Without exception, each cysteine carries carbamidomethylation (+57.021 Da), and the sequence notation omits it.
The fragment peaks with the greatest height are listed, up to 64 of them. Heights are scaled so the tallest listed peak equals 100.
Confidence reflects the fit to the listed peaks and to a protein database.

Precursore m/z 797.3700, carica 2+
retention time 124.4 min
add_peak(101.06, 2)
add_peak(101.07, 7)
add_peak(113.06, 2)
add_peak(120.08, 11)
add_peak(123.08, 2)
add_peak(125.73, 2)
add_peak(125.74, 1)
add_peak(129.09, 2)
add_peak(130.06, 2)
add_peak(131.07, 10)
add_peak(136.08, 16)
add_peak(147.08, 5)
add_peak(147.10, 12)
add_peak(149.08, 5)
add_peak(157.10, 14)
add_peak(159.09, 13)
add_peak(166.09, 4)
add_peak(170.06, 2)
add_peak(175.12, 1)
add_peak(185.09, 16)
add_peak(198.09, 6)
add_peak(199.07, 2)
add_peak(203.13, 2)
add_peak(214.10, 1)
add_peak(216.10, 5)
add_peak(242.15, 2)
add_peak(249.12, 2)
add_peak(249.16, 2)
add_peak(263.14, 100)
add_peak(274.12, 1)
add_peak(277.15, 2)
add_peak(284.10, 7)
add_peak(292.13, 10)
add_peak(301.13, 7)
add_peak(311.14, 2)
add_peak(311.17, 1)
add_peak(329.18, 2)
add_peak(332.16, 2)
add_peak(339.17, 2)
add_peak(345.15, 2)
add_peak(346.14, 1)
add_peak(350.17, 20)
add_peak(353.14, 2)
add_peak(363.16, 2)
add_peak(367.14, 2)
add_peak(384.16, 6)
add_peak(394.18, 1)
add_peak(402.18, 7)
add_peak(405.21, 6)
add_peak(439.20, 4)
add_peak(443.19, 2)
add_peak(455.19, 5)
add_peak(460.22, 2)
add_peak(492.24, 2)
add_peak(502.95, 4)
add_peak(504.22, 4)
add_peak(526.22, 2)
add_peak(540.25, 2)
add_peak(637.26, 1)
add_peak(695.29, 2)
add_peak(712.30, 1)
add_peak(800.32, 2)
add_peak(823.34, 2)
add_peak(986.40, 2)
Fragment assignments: 166.09 y1, 263.14 y2, 350.17 y3, 301.13 b2, 402.18 b3, 712.30 b5, 332.16 y3-H2O, 460.22 y4-H2O, 284.10 b2-NH3, 384.16 b3-H2O, 695.29 b5-NH3, 823.34 b6-NH3, 986.40 b7-NH3, 157.10 internal SP-CO, 185.09 internal SP, 198.09 internal NT-H2O, 216.10 internal NT, 242.15 internal LQ, 249.12 internal TF, 249.16 internal YL-CO, 277.15 internal YL, 292.13 internal YQ, 311.14 internal FY, 345.15 internal NTF-H2O, 363.16 internal NTF, 405.21 internal QYL, 439.20 internal FYQ, 455.19 internal YQY, 492.24 internal YLQS, 526.22 internal NTFY, 540.25 internal TFYQ, 101.07 immonium Q, 120.08 immonium F, 136.08 immonium Y, 159.09 immonium W
Rank 1: WNTFYQYLQSPF
Estimated confidence: 99%
Elemental formula: C79H100N16O20
Share of listed intensity explained: 79%
Protein's organism: Homo sapiens
Stretches of unproven order: W1-N2, F4-Y5, Q6-Q9

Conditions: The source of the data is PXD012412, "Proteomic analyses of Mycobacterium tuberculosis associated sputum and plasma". The study covers Mycobacterium tuberculosis and Homo sapiens. The sample: extract: FASP tryptic digest. Digestion of the proteins employed trypsin. Data were collected with HCD fragmentation on Q Exactive.